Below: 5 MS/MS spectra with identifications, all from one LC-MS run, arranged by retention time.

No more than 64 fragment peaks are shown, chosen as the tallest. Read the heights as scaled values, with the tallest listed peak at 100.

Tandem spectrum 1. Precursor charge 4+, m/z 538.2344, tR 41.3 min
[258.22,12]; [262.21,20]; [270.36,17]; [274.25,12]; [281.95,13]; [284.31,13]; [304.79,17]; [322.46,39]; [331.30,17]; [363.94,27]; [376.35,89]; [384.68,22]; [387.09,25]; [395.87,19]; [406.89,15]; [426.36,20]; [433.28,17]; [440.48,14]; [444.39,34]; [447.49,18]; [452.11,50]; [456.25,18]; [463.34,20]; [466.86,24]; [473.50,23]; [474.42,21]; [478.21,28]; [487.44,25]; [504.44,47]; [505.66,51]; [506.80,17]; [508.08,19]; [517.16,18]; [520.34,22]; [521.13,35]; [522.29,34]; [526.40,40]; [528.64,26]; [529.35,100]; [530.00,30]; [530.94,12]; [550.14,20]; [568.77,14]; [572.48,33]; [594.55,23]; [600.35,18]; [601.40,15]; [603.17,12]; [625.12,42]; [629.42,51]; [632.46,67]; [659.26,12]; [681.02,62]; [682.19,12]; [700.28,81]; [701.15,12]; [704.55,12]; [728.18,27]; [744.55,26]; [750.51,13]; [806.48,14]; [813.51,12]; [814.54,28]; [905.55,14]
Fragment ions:
| m/z | ion |
|---|---|
| 258.22 | b2++ |
| 331.30 | a1+ |
| 452.11 | b5++ |
| 625.12 | y10++ |
| 681.02 | b9++ |
Candidate: [TMT6plex]-EREEEPVFDVDSEM[Oxidation]R with a calcium ion in place of two protons (+37.947 Da) (unlocalised)
How sure: 0.90
Source protein: Titin (Ttn, A2ASS6) | Position in protein: 27968-27982

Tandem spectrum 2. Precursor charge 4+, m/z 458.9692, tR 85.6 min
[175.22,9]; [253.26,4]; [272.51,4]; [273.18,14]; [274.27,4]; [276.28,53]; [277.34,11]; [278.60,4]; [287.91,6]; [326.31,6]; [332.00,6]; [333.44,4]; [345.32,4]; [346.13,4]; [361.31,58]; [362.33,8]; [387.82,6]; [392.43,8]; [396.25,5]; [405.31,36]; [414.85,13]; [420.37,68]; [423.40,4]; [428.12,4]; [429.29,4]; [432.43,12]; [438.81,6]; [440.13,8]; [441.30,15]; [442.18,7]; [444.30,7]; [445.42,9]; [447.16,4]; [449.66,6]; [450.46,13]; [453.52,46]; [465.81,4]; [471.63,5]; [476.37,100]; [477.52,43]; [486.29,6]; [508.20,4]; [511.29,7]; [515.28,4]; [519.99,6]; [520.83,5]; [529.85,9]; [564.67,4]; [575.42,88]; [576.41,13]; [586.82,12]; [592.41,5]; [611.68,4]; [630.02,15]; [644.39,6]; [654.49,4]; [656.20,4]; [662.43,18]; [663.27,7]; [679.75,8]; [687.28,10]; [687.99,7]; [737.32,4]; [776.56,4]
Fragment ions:
| m/z | ion |
|---|---|
| 175.22 | y1+ |
| 276.28 | y2+ |
| 361.31 | b1+ |
| 362.33 | b1+ M+1 |
| 405.31 | y3+ |
| 432.43 | a2+ |
| 465.81 | y8++ |
| 476.37 | y4+ |
| 477.52 | y4+ M+1 |
| 529.85 | y9++ |
| 575.42 | b3+ |
| 576.41 | b3+ M+1 |
| 630.02 | y11++ |
| 644.39 | b4-H2O+ |
| 662.43 | b4+ |
| 663.27 | b4+ M+1 |
| 687.28 | y12++ |
Candidate: [TMT6plex]-MVDSLQTSLDAETR + a calcium ion in place of two protons (+37.947 Da) (site open)
How sure: 0.90

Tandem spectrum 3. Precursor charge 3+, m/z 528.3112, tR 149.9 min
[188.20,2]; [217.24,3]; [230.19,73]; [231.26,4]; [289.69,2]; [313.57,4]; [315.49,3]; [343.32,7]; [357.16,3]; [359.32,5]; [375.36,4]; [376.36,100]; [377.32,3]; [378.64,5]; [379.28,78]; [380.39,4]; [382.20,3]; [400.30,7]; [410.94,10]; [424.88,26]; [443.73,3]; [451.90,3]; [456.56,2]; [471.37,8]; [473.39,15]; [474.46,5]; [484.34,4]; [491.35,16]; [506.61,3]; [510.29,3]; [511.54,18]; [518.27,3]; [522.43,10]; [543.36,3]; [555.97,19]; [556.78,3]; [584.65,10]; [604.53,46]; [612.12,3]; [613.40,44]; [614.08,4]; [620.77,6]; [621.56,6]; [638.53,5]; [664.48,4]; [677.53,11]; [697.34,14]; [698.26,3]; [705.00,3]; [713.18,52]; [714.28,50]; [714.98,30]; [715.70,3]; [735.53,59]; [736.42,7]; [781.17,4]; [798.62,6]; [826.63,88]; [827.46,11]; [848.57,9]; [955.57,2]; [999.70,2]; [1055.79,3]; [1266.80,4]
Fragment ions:
| m/z | ion |
|---|---|
| 343.32 | b1+ |
| 376.36 | y1+ |
| 377.32 | y1+ M+1 |
| 424.88 | b5++ |
| 443.73 | y5++ |
| 471.37 | b2+ |
| 473.39 | b6++ or y2-H2O+ |
| 491.35 | y2+ |
| 522.43 | prec-H2O+++ |
| 584.65 | b3+ |
| 604.53 | b8++ |
| 638.53 | y3+ |
| 735.53 | y4+ |
| 736.42 | y4+ M+1 |
| 848.57 | b5+ |
| 999.70 | y6+ |
Candidate: [TMT6plex]-LQLLEPFDK[TMT6plex] plus a sodium ion in place of a proton (+21.982 Da), site not determined
How sure: 0.90
Source protein: Aconitate hydratase, mitochondrial (Aco2, Q99KI0) | Position in protein: 565-573

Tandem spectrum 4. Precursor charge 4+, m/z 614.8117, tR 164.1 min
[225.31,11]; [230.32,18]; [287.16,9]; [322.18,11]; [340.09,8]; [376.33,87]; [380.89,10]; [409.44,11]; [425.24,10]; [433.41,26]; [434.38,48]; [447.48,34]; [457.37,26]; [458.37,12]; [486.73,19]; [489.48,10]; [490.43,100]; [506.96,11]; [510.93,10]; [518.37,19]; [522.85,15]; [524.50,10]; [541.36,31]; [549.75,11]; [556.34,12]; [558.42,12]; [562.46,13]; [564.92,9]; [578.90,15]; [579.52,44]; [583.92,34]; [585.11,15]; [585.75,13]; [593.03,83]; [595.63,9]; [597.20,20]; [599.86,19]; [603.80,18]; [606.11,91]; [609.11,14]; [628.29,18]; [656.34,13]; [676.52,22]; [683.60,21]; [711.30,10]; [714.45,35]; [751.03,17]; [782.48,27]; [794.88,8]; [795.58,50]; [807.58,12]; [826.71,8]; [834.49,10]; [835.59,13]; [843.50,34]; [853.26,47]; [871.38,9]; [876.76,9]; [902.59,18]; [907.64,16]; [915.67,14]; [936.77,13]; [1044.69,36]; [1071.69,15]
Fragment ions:
| m/z | ion |
|---|---|
| 376.33 | y1+ |
| 433.41 | y2+ |
| 457.37 | b2+ |
| 490.43 | y3+ |
| 714.45 | y5+ or b4+ |
| 751.03 | y12++ |
| 807.58 | y13++ |
| 843.50 | b5+ |
| 936.77 | y15++ |
Candidate: [TMT6plex]-NLQEEISDLTEQLGEGGK[TMT6plex] with a potassium ion in place of a proton (+37.956 Da) (unlocalised)
How sure: 0.90
Source protein: Myosin-6 (Myh6, Q02566) | Position in protein: 1506-1523

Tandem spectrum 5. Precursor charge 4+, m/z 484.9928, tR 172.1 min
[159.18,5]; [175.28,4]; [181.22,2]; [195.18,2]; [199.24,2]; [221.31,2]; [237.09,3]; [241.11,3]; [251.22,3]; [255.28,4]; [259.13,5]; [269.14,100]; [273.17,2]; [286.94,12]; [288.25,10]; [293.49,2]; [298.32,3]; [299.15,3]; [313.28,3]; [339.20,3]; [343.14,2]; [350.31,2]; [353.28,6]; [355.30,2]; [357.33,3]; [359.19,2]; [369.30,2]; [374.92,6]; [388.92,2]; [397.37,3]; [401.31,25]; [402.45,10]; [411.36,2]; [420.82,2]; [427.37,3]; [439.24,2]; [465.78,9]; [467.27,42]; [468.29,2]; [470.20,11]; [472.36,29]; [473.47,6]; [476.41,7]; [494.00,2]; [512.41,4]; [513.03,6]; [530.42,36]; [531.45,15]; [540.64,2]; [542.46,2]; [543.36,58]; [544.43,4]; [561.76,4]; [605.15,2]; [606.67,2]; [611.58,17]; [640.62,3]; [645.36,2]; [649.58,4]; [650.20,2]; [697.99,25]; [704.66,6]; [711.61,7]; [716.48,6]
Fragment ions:
| m/z | ion |
|---|---|
| 159.18 | imm(W) |
| 175.28 | y1+ |
| 288.25 | y2+ |
| 401.31 | y3+ |
| 465.78 | y7++ |
| 472.36 | b2+ |
| 473.47 | b2+ M+1 |
| 512.41 | y4-H2O+ |
| 530.42 | y4+ |
| 531.45 | y4+ M+1 |
| 543.36 | b3+ |
| 544.43 | b3+ M+1 |
| 561.76 | b8++ |
| 611.58 | b9++ |
| 697.99 | y11++ |
| 711.61 | b5+ |
| 716.48 | y5+ |
Candidate: [TMT6plex]-LEAPAEEDVWEILR and a calcium ion in place of two protons (+37.947 Da), position not fixed by the fragments
How sure: 0.90
Source protein: Myosin-binding protein C, cardiac-type (Mybpc3, O70468) | Position in protein: 309-322

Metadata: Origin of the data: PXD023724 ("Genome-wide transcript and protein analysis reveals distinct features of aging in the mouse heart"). The origin of the sample is Mus musculus. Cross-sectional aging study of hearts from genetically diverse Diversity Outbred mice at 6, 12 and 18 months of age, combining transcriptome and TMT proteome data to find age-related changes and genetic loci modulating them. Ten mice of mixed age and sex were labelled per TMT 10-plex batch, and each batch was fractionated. The sample: strain: Diversity Outbred; material: heart; mixed in run: 10 mice of ages 6, 12 and 18 months, both sexes. The proteins underwent trypsin digestion. Which instrument and fragmentation? Orbitrap Fusion and CID. Fragments were measured at unit resolution, so match them within 0.5 m/z.